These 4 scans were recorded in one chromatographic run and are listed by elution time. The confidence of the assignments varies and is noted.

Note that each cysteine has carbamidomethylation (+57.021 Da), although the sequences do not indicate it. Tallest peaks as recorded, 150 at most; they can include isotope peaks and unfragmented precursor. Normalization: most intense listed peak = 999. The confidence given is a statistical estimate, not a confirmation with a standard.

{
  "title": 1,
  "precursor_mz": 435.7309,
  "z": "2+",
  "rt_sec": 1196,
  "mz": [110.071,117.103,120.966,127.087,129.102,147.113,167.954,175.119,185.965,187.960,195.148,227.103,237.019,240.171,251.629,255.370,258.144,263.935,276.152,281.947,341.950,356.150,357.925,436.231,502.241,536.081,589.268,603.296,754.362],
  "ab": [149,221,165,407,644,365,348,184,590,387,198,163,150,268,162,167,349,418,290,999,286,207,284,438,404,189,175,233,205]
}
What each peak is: no assignments
Rank 1: no reliable match

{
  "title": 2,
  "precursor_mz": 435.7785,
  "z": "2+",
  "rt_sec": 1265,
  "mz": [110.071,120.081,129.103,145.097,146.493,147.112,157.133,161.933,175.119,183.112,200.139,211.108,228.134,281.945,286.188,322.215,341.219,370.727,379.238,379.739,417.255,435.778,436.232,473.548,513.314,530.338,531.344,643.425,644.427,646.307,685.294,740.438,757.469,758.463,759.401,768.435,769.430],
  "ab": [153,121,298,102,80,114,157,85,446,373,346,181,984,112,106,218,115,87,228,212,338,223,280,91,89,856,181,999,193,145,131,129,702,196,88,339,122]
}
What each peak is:
- 175.119: y1 +R
- 417.255: y3 +NK
- 530.338: y4 +L
- 643.425: y5 +I
- 322.215: y5++
- 757.469: y6 +N
- 379.238: y6++
- 228.134: b2 +LN
- 341.219: b3 +I
- 286.188: y2-NH3
- 513.314: y4-NH3
- 740.438: y6-NH3
- 370.727: y6-NH3++
- 211.108: b2-NH3
- 200.139: a2
- 435.778: precursor++
- 379.739: y6++ isotope
- 531.344: y4 isotope
- 644.427: y5 isotope
- 758.463: y6 isotope
Rank 1: LNILNKR
How sure: fairly high, 90%
Calculated monoisotopic mass: 869.5447 Da | Intensity explained: 71%

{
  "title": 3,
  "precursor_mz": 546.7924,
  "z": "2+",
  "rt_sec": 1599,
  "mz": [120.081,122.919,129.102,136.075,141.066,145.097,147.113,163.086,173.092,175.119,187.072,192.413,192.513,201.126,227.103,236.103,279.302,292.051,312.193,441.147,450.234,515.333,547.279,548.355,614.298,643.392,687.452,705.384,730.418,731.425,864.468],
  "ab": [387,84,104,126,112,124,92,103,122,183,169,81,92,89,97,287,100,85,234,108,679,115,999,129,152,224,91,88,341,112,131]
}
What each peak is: no assignments
Rank 1: unknown

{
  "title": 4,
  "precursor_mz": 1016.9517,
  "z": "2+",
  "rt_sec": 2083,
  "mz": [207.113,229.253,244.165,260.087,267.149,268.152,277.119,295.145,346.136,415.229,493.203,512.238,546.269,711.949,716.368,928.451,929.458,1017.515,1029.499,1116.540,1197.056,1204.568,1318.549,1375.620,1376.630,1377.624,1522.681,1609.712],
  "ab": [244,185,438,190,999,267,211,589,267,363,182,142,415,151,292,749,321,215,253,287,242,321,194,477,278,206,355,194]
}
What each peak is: no assignments
Rank 1: unassigned

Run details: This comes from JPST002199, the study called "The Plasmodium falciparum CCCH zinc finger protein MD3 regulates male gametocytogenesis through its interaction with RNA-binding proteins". The sample: organism: Plasmodium falciparum. Protease used: trypsin. The technique used to fragment the peptides was HCD.